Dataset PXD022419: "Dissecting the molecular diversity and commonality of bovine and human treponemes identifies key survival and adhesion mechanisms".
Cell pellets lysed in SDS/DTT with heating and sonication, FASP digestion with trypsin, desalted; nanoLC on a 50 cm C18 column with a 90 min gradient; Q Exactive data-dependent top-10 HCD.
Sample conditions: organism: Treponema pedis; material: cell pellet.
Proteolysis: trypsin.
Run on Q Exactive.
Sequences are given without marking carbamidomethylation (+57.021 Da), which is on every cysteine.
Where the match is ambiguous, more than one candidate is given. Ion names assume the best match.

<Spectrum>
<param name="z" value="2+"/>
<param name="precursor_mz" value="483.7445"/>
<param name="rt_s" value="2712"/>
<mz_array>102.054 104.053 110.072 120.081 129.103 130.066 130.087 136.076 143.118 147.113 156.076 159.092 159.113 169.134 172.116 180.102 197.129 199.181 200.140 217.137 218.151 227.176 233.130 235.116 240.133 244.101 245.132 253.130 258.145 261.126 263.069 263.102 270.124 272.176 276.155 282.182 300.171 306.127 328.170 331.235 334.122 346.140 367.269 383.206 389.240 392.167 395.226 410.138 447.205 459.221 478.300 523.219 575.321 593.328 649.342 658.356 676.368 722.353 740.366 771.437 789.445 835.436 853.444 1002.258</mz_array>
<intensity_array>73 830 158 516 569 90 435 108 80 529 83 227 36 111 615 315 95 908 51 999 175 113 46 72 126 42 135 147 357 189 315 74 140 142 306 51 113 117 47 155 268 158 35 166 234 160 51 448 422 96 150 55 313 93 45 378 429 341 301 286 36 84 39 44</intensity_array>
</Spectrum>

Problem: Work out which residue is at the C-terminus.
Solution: Lysine, K.

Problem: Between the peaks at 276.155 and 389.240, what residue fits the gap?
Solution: Peak-to-peak difference 113.085; matches leucine or isoleucine (L/I), residue mass 113.084.

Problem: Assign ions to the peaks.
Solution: {"y1": 147.113, "y2": 276.155, "y3": 389.240, "y4": 575.321, "y5": 722.353, "y6": 835.436, "b2": 245.132, "b3": 392.167, "y1-H2O": 129.103, "y1-NH3": 130.087, "y2-H2O": 258.145, "y5-CH4SO": 658.356, "y6-CH4SO": 771.437, "b3-CH4SO": 328.170, "a2": 217.137, "int LM[+15.9949]W": 447.205, "E immonium": 102.054, "M immonium": 104.053, "W immonium": 159.092}

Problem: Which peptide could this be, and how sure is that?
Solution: MLM[+15.9949]WIEK
ID confidence: secure, 99%
Next best: n/a
Probable co-eluting peptide: LIM[+15.9949]DFLAK [z=2] - y2 218.151, b2 227.176, y3 331.235, y4 478.300, y5 593.328, y6 740.366, y7 853.444